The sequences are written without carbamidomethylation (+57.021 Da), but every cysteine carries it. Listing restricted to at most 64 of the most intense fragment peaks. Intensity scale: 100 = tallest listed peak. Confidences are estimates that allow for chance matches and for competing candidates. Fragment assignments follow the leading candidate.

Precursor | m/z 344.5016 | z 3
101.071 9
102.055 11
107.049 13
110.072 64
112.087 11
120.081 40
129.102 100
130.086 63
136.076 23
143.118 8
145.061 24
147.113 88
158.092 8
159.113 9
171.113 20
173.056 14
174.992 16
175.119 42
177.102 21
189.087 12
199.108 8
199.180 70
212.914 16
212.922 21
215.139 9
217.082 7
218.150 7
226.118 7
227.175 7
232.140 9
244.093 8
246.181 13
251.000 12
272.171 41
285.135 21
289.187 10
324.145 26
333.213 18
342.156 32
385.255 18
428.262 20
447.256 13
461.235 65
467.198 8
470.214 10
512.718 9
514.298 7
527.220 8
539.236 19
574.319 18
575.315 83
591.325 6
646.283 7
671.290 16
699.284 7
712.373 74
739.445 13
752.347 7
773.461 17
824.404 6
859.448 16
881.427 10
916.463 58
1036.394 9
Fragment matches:
mz,ion
147.113,y1 +K
246.181,y2 +V
333.213,y3 +S
447.256,y4 +N
575.315,y6 +GA
712.373,y7 +H
859.448,y8 +F
916.463,y9 +G
173.056,b2 +N[Deamidated]G
699.284,b7
129.102,y1-H2O
130.086,y1-NH3
145.061,a2
671.290,a7
342.156,internal GFH
110.072,immonium H
120.081,immonium F
Best match: N[Deamidated]GFHGANSVK [strong, 95%]
Modified residues: deamidation on N1 | Elemental formula: C44H66N14O15 | Theoretical neutral mass: 1030.4832 Da | Mass error: -0.2 ppm | Intensity explained: 49% | Residues whose order the peaks leave open: G5-A6

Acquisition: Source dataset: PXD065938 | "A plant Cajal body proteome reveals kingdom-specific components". Sampled organism(s): Nicotiana benthamiana. The study isolates plant Cajal bodies from Nicotiana benthamiana leaves by fluorescence-activated nuclei and particle sorting of coilin-GFP-labelled particles and profiles them by label-free proteomics against nuclear input and negative-control samples. TurboID proximity labelling with Cajal body proteins as baits, against free TurboID, complements the isolated proteome. The deposited runs are search-engine peak list partitions, each pooling spectra from all samples of one experiment. Proteins were subjected to digestion with trypsin. Processing: isotope clusters collapsed and converted to charge 1; other peaks left as measured.